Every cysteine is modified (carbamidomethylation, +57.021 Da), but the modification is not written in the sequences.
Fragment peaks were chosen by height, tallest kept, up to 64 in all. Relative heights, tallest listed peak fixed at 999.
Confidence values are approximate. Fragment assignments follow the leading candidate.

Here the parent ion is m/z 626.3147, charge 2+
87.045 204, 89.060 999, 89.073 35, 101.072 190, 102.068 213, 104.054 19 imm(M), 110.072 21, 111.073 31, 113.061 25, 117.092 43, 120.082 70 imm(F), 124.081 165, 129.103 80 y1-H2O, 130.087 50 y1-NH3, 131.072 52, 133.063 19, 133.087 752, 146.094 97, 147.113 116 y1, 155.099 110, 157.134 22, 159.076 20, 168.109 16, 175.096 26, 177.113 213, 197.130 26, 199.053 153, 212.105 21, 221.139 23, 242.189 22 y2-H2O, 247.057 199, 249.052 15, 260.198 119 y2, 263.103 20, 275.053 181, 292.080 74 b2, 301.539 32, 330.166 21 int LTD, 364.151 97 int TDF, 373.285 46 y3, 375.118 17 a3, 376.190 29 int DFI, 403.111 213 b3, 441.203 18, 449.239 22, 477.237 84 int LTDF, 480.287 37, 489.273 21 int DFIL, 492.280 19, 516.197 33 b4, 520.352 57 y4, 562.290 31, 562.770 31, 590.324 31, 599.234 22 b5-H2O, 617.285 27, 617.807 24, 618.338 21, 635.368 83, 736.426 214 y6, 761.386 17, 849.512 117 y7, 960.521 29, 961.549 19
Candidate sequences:
* CMQ[Ammonia-loss]LTDFILK: medium, 75%
* another sequence or form: very low, 25%
Measured neutral mass: 1250.615 Da

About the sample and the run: The biological material was derived from Homo sapiens. Experimental condition: material: kidney biopsy, formalin-fixed paraffin-embedded; clinical group: focal segmental glomerulosclerosis (children). Digestion: trypsin. MS/MS on Q Exactive HF, fragmentation by HCD.